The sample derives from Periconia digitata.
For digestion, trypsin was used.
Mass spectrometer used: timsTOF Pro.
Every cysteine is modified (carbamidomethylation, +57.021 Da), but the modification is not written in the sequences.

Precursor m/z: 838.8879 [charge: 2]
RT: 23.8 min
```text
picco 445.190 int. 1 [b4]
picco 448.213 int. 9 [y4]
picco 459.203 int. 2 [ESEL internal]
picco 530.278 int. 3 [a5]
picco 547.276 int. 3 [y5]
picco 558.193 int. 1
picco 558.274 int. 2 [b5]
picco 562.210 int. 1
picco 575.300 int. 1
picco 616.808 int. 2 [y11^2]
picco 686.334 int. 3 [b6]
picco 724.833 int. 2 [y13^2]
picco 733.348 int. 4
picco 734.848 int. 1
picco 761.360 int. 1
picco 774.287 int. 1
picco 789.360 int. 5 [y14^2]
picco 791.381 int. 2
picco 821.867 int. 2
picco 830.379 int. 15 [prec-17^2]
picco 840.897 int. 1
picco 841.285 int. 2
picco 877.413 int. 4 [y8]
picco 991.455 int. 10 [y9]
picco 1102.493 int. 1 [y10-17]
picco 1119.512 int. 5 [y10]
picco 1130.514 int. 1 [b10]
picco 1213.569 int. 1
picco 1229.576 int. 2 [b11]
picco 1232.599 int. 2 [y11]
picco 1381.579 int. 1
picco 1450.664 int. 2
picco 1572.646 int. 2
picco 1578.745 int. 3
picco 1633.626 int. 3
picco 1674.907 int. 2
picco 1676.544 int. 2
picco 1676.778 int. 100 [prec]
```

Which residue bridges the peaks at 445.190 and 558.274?
The residue matching the gap of 113.084 is leucine or isoleucine (L/I), residue mass 113.084.

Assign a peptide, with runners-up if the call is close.
1) VESELQNSGWVSADR - 0.99

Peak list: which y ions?
y4, y5, y8, y9, y10, y11, y13 and y14.

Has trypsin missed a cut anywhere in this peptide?
None were missed.